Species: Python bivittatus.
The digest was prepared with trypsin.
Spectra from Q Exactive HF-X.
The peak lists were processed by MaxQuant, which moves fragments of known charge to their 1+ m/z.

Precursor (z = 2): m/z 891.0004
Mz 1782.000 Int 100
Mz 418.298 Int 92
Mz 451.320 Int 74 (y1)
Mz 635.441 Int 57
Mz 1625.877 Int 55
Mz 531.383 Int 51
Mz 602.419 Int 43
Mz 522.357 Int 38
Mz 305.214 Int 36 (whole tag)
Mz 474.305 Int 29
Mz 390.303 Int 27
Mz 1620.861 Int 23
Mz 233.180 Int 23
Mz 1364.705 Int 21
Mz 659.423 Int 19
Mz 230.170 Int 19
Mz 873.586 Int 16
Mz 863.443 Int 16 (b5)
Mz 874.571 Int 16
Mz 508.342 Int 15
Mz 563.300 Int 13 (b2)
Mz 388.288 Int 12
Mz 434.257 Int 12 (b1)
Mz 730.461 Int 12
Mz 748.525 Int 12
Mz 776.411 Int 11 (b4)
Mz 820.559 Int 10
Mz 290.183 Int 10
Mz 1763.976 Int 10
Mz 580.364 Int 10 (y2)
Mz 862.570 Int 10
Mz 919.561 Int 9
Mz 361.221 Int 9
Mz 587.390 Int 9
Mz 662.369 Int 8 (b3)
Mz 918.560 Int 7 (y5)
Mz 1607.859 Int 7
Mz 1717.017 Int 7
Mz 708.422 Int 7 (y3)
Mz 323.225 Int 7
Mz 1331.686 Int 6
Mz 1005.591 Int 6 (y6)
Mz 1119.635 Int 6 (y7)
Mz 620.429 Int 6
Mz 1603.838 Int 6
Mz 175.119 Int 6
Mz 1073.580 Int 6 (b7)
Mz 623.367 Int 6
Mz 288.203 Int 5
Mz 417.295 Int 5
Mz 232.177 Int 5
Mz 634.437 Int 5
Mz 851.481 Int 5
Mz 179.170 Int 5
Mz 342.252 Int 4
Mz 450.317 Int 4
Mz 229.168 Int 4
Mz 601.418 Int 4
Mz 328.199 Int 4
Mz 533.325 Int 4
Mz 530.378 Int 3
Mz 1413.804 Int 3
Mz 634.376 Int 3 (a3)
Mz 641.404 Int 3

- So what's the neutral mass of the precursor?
  By the relation M = (m/z − 1.00728) × 2, M is 1779.986 Da.

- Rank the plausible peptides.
  [+304.2071]-EEVNSPLQEK[+304.2071]
Estimated confidence: near certain

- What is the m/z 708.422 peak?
  The peak at m/z 708.422 comes from y3, that is, the last 3 residues (QEK), charge 1+.

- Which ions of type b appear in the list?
  b1, b2, b3, b4, b5 and b7.